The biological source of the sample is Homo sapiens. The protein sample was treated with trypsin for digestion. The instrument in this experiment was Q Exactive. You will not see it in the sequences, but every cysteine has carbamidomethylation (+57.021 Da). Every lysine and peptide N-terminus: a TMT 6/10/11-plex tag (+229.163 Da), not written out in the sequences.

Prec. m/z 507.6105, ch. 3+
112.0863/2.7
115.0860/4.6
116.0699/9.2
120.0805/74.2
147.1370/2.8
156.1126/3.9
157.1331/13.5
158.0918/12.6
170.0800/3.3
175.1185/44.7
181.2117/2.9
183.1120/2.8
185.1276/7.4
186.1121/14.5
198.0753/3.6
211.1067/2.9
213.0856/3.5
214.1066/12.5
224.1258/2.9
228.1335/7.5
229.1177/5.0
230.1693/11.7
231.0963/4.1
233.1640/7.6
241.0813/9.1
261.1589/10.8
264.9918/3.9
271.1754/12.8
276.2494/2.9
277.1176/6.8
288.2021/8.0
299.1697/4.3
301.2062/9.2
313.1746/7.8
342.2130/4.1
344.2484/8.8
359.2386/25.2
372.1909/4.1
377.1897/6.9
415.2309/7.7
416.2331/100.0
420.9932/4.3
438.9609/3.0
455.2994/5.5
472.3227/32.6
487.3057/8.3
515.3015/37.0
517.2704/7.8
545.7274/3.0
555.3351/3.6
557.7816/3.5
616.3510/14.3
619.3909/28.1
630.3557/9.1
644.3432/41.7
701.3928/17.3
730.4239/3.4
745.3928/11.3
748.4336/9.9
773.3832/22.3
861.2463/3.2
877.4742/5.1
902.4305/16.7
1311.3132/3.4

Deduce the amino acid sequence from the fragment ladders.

Precursor record: m/z 507.6105 | charge 3+ | neutral mass 1519.810 Da.

The y-ion series, read from the C-terminus, with a start of 19.018 (water plus a proton):
y1 175.1185: +156.1007 = R
y2 288.2021: +113.0836 = L/I
y3 359.2386: +71.0365 = A
y4 472.3227: +113.0841 = L/I
y5 619.3909: +147.0682 = F
y6 748.4336: +129.0427 = E
y7 877.4742: +129.0406 = E
Subtracting the last y ion from MH+: 643.34 = a gap that this step does not resolve

For the b series, read from the N-terminus and start from a proton (1.007):
b1 301.2062: +300.1989 = A with the terminal +229.16
b2 416.2331: +115.0269 = D
b3 515.3015: +99.0684 = V
b4 644.3432: +129.0417 = E
b5 773.3832: +129.0400 = E
b6 902.4305: +129.0473 = E

Matched peptide: ADVEEEFLALR. Calculated mass: 1519.809 Da. The masses do not tell L from I, so that choice is not read from the ladders.

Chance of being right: 99%
What each peak is:
mz,ion
112.0863,Imm-R-17
120.0805,Imm-F
157.1331,int(LA-28)
158.0918,y1-17
175.1185,y1
185.1276,int(LA)
211.1067,int(VE-18)
229.1177,int(VE)
230.1693,intact tag
233.1640,int(FL-28)
261.1589,int(FL)
271.1754,y2-17
277.1176,int(EF)
288.2021,y2
301.2062,b1
342.2130,y3-17
359.2386,y3
416.2331,b2
455.2994,y4-17
472.3227,y4
487.3057,a3
515.3015,b3
616.3510,a4
619.3909,y5
644.3432,b4
730.4239,y6-18
745.3928,a5
748.4336,y6
773.3832,b5
877.4742,y7
902.4305,b6